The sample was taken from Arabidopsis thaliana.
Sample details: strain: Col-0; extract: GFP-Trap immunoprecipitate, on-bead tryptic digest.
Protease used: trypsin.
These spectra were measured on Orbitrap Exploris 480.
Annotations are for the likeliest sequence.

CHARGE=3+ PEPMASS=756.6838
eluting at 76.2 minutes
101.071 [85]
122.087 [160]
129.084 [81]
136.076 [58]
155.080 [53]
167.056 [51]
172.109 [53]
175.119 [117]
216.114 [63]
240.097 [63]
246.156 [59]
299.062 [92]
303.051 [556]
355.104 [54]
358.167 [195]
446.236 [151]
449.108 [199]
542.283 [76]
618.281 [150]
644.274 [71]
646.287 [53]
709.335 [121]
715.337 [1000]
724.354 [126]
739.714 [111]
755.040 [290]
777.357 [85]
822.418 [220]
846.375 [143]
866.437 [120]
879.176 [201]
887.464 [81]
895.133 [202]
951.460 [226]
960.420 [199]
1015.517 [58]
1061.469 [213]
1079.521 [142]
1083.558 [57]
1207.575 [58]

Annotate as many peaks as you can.
y1 +R = 175.119, y4 +AAE = 446.236, y6 +GD = 618.281, y7 +P = 715.337, y7(2+) = 358.167, y8 +M = 846.375, y9 +N = 960.420, y10 +T = 1061.469, b5 = 709.335, b6 +L = 822.418, b7 +E = 951.460, b8 +Q = 1079.521, b9 +Q = 1207.575, b12(2+) +TNM = 777.357, b7-CH4SO = 887.464, b8-CH4SO = 1015.517, int PG = 155.080, imm. Q = 101.071, imm. Y = 136.076

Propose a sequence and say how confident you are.
YREM[Oxidation]LLEQQTNMPGDAAER 0.99

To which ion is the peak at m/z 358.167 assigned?
Ion y7(2+) is the peak at m/z 358.167: the last 7 residues (PGDAAER), charge 2+.

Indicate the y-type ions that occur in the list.
y1, y4, y6, y7, y8, y9 and y10.

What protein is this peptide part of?
ATP-dependent helicase BRM (BRM, Q6EVK6), residues 856 to 874; number of other genes with the same peptide: 3.